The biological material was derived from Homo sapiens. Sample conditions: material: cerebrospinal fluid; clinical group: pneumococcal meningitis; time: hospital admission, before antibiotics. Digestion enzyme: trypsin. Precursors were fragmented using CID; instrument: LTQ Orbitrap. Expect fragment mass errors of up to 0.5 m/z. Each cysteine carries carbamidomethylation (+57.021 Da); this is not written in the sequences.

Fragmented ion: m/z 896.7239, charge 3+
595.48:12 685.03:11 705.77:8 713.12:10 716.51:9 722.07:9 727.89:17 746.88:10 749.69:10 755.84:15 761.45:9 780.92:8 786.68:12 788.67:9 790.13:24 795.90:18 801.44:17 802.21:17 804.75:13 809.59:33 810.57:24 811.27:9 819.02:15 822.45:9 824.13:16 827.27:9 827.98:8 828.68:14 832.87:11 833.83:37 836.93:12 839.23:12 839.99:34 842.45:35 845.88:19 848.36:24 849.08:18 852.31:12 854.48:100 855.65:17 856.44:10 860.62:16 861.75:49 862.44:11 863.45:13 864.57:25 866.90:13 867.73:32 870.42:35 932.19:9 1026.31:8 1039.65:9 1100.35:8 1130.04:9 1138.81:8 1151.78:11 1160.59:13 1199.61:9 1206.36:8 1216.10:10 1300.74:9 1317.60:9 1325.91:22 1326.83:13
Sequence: LVRPEVDVMCTAFHDNEETFLK and a potassium ion in place of a proton (+37.956 Da), position not fixed by the fragments (40%); other (60%)
Neutral mass: 2687.150 Da
Fragment ions: 1317.60 y10; 1160.59 y19(2+); 595.48 b5; 809.59 b7 +VD; 1039.65 b9 +VM; 1199.61 b10 +C; 1300.74 b11 +T; 828.68 b14(2+) +AFH; 862.44 y7-H2O; 863.45 y7-NH3